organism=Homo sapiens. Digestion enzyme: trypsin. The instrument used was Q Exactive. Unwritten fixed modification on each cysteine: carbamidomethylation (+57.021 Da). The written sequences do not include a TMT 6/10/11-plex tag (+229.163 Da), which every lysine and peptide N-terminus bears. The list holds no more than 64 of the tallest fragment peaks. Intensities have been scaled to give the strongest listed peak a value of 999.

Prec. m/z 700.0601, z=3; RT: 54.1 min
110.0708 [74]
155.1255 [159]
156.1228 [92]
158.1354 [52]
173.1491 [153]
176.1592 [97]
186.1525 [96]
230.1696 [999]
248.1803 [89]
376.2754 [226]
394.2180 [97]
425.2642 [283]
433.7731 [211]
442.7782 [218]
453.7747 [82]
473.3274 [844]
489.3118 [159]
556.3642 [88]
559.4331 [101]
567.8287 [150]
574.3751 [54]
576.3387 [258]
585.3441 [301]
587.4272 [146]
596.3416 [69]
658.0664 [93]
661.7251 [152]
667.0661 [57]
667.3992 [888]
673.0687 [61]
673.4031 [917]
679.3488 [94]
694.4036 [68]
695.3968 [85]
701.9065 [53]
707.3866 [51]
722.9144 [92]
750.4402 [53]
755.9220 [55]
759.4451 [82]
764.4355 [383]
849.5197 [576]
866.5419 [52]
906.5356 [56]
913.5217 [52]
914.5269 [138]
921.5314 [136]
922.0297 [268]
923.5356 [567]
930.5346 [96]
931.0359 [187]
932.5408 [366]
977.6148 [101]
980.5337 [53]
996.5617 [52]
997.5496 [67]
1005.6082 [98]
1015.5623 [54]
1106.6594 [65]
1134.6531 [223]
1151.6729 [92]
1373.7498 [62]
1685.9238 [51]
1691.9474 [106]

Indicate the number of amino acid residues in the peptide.
A total of 12 residues.

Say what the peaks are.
{"230.1696": "whole tag", "376.2754": "y1", "425.2642": "b3++", "433.7731": "y6-H3PO4++", "453.7747": "b4++", "473.3274": "y2", "556.3642": "y3-H3PO4", "559.4331": "a1", "567.8287": "b6++", "576.3387": "y9-H3PO4++", "587.4272": "b1", "596.3416": "b7++", "667.3992": "prec-H3PO4+++", "707.3866": "y11-H3PO4++", "722.9144": "b9++", "764.4355": "b10-H3PO4++", "849.5197": "b3", "866.5419": "y6-H3PO4", "906.5356": "b4", "977.6148": "a5", "1005.6082": "b5", "1106.6594": "a6", "1134.6531": "b6", "1151.6729": "y9-H3PO4"}

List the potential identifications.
{"KFDGVEGPRT(+79.97)PK": "99%"}